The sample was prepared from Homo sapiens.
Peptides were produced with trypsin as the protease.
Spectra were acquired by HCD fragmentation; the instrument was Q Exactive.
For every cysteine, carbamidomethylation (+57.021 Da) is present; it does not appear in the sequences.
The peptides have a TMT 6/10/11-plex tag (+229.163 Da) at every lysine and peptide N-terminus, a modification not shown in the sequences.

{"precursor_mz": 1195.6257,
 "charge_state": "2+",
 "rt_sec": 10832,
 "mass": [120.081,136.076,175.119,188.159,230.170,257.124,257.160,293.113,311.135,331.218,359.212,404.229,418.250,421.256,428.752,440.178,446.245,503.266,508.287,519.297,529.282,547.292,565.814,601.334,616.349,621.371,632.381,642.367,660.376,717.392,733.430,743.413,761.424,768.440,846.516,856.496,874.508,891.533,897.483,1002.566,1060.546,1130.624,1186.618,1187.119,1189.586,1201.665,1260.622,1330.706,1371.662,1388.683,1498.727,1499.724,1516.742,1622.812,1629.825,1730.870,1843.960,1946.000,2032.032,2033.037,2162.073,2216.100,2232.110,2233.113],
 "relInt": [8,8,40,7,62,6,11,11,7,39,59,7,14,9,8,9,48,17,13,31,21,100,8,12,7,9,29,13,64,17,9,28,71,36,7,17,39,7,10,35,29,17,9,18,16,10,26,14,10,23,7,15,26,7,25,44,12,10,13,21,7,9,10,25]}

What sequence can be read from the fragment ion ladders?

The neutral mass of the precursor (m/z 1195.6257, 2+) is 2389.237 Da.

The y ions, taken from the C-terminus, build up from water plus a proton (19.018):
y1 175.119: +156.101 = R
y3 421.256: +246.137 = tentatively F + V, order unknown
y4 508.287: +87.031 = S
y5 621.371: +113.084 = L/I
y6 768.440: +147.069 = F
y7 897.483: +129.043 = E
y8 1060.546: +163.063 = Y
y9 1189.586: +129.040 = E
y10 1260.622: +71.036 = A
y11 1388.683: +128.061 = Q
y12 1516.742: +128.059 = Q
y13 1629.825: +113.083 = L/I
y14 1730.870: +101.045 = T
y15 1843.960: +113.090 = L/I
y17 2032.032: +188.072 = tentatively G + M, or S + T, order unknown
Subtracting the last y ion from MH+: 358.21 = E with the terminal +229.16

b ions: N-terminus first, starting mass one proton (1.007):
b1 359.212: +358.205 = E with the terminal +229.16
b2 446.245: +87.033 = S
b3 547.292: +101.047 = T
b4 660.376: +113.084 = L/I
b5 761.424: +101.048 = T
b6 874.508: +113.084 = L/I
b7 1002.566: +128.058 = Q
b8 1130.624: +128.058 = Q
b9 1201.665: +71.041 = A
b10 1330.706: +129.041 = E
b12 1622.812: +292.106 = tentatively E + Y, order unknown

So far the sequence reads ESTLTLQQAEYEFLS[gap 246.137]R, with masses in place of the unread parts. Mass does not tell L from I, so L stands for either.

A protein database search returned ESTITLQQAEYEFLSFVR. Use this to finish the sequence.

FV accounts for the 246.137 gap (calc. 246.137).
The whole peptide comes to 2389.237 Da, against 2389.237 measured.

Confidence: 0.99
Explained peaks: 547.292 is b3 | 761.424 is b5 | 660.376 is b4 | 230.170 is intact tag | 359.212 is b1 | 446.245 is b2 | 1730.870 is y14 | 175.119 is y1 | 331.218 is a1 | 874.508 is b6 | 768.440 is y6 | 1002.566 is b7 | 519.297 is a3 | 632.381 is a4 | 1060.546 is y8 | 743.413 is b5-H2O | 1516.742 is y12 | 1260.622 is y10 | 1629.825 is y13 | 1388.683 is y11 | 529.282 is b3-H2O | 2033.037 is y17 isotope | 1187.119 is precursor-NH3^2 | 1130.624 is b8 | 856.496 is b6-H2O | 1189.586 is y9 | 1499.724 is y12-NH3 | 418.250 is a2 | 1330.706 is b10 | 2032.032 is y17 | 642.367 is b4-H2O | 508.287 is y4 | 1843.960 is y15 | 293.113 is internal-EY | 257.160 is y2-NH3 | 1371.662 is y11-NH3 | 1201.665 is b9 | 897.483 is y7 | 621.371 is y5 | 440.178 is internal-YEF | 1186.618 is precursor-H2O^2 | 733.430 is a5 | 421.256 is y3 | 136.076 is Y immonium | 120.081 is F immonium | 404.229 is y3-NH3 | 846.516 is a6 | 1498.727 is y12-H2O | 1622.812 is b12 | 257.124 is internal-QQ